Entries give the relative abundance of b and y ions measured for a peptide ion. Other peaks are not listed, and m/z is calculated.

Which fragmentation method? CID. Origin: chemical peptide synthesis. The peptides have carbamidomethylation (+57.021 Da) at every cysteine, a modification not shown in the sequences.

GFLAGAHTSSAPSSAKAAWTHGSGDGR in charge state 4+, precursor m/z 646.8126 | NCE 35
    1342.64=32 [b15]
    1271.60=11 [b14]
    1184.57=11 [b13]
    1114.50=64 [y11]
    1043.47=54 [y10]
    1034.48=11 [y21^2+]
    1019.00=75 [b21^2+]
    1000.48=279 [b11]
    972.43=64 [y9]
    965.95=236 [y20^2+]
    950.47=107 [b20^2+]
    929.45=75 [b10]
    915.43=247 [y19^2+]
    899.95=32 [b19^2+]
    871.91=118 [y18^2+]
    842.42=64 [b9]
    828.40=118 [y17^2+]
    806.91=43 [b18^2+]
    804.04=32 [b26^3+]
    794.05=999 [y25^3+]
    792.88=698 [y16^2+]
    786.35=440 [y8]
    785.04=601 [b25^3+]
    771.39=32 [b17^2+]
    756.36=559 [y24^3+]
    755.38=107 [b8]
    746.69=54 [b24^3+]
    744.35=376 [y15^2+]
    735.87=107 [b16^2+]
    732.68=730 [y23^3+]
    727.69=150 [b23^3+]
    713.67=118 [y22^3+]
    700.84=193 [y14^2+]
    698.68=107 [b22^3+]
    689.99=677 [y21^3+]
    685.30=226 [y7]
    679.67=129 [b21^3+]
    671.82=64 [b15^2+]
    657.32=64 [y13^2+]
    654.34=64 [b7]
    636.30=129 [b14^2+]
    633.98=150 [b20^3+]
    621.80=247 [y12^2+]
    610.62=258 [y19^3+]
    600.30=43 [b19^3+]
    592.79=97 [b13^2+]
    581.61=86 [y18^3+]
    557.75=365 [y11^2+]
    552.60=129 [y17^3+]
    549.27=161 [b12^2+]
    548.24=698 [y6]
    538.27=21 [b18^3+]
    528.92=806 [y16^3+]
    522.24=172 [y10^2+]
    517.28=107 [b6]
    514.60=32 [b17^3+]
    500.75=64 [b11^2+]
    496.57=54 [y15^3+]
    491.22=140 [y5]
    486.72=64 [y9^2+]
    467.56=64 [y14^3+]
    465.23=11 [b10^2+]
    446.24=43 [b5]
    438.55=43 [y13^3+]
    421.71=21 [b9^2+]
    414.87=43 [y12^3+]
    404.19=86 [y4]
    393.68=64 [y8^2+]
    389.22=54 [b4]
    372.17=11 [y11^3+]
    348.49=11 [y10^3+]
    347.17=32 [y3]
    343.15=150 [y7^2+]
    324.81=21 [y9^3+]
    318.18=193 [b3]
    274.62=11 [y6^2+]
    232.14=301 [y2]
    205.10=86 [b2]

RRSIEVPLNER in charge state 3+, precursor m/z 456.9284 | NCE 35
    1056.57=18 [y9]
    969.54=36 [y8]
    856.45=18 [y7]
    741.44=71 [b6]
    727.41=250 [y6]
    642.37=410 [b5]
    628.34=963 [y5]
    606.84=161 [y10^2+]
    597.83=606 [b10^2+]
    533.31=268 [b9^2+]
    531.29=178 [y4]
    528.79=107 [y9^2+]
    513.33=36 [b4]
    485.27=36 [y8^2+]
    476.29=143 [b8^2+]
    428.73=161 [y7^2+]
    419.75=232 [b7^2+]
    418.20=178 [y3]
    400.24=36 [b3]
    371.22=428 [b6^2+]
    364.21=36 [y6^2+]
    321.69=999 [b5^2+]
    314.67=321 [y5^2+]
    313.21=125 [b2]
    304.16=36 [y2]
    257.17=54 [b4^2+]
    200.62=125 [b3^2+]
    175.12=250 [y1]
    157.11=36 [b2^2+]

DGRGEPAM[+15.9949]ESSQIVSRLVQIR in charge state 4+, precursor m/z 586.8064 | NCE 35
    959.39=20 [b9]
    915.50=90 [y16^2+]
    866.97=10 [y15^2+]
    858.90=60 [b16^2+]
    831.45=470 [y14^2+]
    830.35=60 [b8]
    784.52=10 [y6]
    780.85=20 [b15^2+]
    757.94=999 [y13^2+]
    743.73=20 [y20^3+]
    737.34=90 [b14^2+]
    724.72=40 [y19^3+]
    724.04=60 [b20^3+]
    693.41=310 [y12^2+]
    687.80=180 [b13^2+]
    686.34=50 [b19^3+]
    683.31=330 [b7]
    672.69=50 [y18^3+]
    653.68=30 [y17^3+]
    649.90=280 [y11^2+]
    643.65=120 [b18^3+]
    631.26=80 [b12^2+]
    628.41=40 [y5]
    612.27=30 [b6]
    610.63=519 [b17^3+]
    606.38=210 [y10^2+]
    578.32=410 [y15^3+]
    572.94=150 [b16^3+]
    567.23=619 [b11^2+]
    554.64=679 [y14^3+]
    542.35=320 [y9^2+]
    523.71=230 [b10^2+]
    515.33=370 [y4]
    505.63=30 [y13^3+]
    485.81=140 [y8^2+]
    480.20=200 [b9^2+]
    462.61=20 [y12^3+]
    436.28=90 [y7^2+]
    433.60=30 [y11^3+]
    416.26=450 [y3]
    392.76=30 [y6^2+]
    386.18=10 [b4]
    361.90=20 [y9^3+]
    342.16=210 [b7^2+]
    329.16=20 [b3]
    306.64=40 [b6^2+]
    288.20=20 [y2]
    175.12=10 [y1]

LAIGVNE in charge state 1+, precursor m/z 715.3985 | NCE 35
    602.31=40 [y6]
    568.35=350 [b6]
    531.28=999 [y5]
    454.30=799 [b5]
    418.19=220 [y4]
    361.17=70 [y3]
    355.23=100 [b4]
    298.21=30 [b3]
    262.10=150 [y2]

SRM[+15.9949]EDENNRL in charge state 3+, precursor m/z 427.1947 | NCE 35
    764.29=69 [b6]
    760.36=17 [y6]
    645.33=207 [y5]
    635.25=172 [b5]
    574.74=379 [b9^2+]
    520.22=138 [b4]
    518.72=69 [y8^2+]
    516.29=999 [y4]
    496.69=52 [b8^2+]
    445.20=34 [y7^2+]
    439.67=121 [b7^2+]
    402.25=482 [y3]
    391.18=52 [b3]
    382.65=930 [b6^2+]
    380.68=86 [y6^2+]
    323.17=138 [y5^2+]
    318.13=517 [b5^2+]
    288.20=86 [y2]
    260.61=52 [b4^2+]
    258.65=103 [y4^2+]
    244.14=52 [b2]
    132.10=52 [y1]

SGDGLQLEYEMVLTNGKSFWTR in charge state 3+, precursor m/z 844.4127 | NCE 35
    1209.64=30 [y10]
    1194.09=60 [y20^2+]
    1179.06=10 [b21^2+]
    1136.58=220 [y19^2+]
    1128.54=30 [b20^2+]
    1108.06=130 [y18^2+]
    1096.55=20 [y9]
    1092.48=10 [b10]
    1051.52=999 [y17^2+]
    1035.50=20 [b19^2+]
    995.51=10 [y8]
    987.49=919 [y16^2+]
    963.44=20 [b9]
    930.95=529 [y15^2+]
    918.45=10 [b17^2+]
    881.46=20 [y7]
    866.43=260 [y14^2+]
    824.44=40 [y6]
    800.38=70 [b8]
    784.90=60 [y13^2+]
    720.38=50 [y12^2+]
    696.35=40 [y5]
    671.34=60 [b7]
    654.86=50 [y11^2+]
    609.31=20 [y4]
    605.32=60 [y10^2+]
    558.25=50 [b6]
    548.78=20 [y9^2+]
    498.26=20 [y8^2+]
    462.25=10 [y3]
    430.19=60 [b5]
    317.11=10 [b4]

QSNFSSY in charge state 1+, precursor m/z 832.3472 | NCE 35
    704.29=69 [y6]
    651.27=861 [b6]
    617.26=551 [y5]
    564.24=930 [b5]
    503.21=103 [y4]
    477.21=999 [b4]
    356.15=138 [y3]
    330.14=138 [b3]

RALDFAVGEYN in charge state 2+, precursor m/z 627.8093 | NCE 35
    1122.56=110 [b10]
    1027.47=40 [y9]
    959.49=589 [b9]
    914.39=40 [y8]
    830.45=80 [b8]
    799.36=70 [y7]
    773.43=999 [b7]
    674.36=310 [b6]
    652.29=80 [y6]
    603.32=140 [b5]
    581.26=230 [y5]
    561.78=859 [b10^2+]
    482.19=320 [y4]
    480.25=250 [b9^2+]
    456.26=70 [b4]
    425.17=30 [y3]
    415.73=10 [b8^2+]
    387.22=30 [b7^2+]
    341.23=70 [b3]
    296.12=220 [y2]
    228.15=30 [b2]

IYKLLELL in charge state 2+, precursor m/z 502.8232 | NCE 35
    891.55=190 [y7]
    873.54=480 [b7]
    760.46=390 [b6]
    728.49=999 [y6]
    631.42=460 [b5]
    600.40=120 [y5]
    518.33=60 [b4]
    487.31=500 [y4]
    446.28=190 [y7^2+]
    437.28=569 [b7^2+]
    405.25=140 [b3]
    380.73=50 [b6^2+]
    374.23=210 [y3]
    364.75=20 [y6^2+]
    316.21=10 [b5^2+]
    277.15=250 [b2]
    245.19=210 [y2]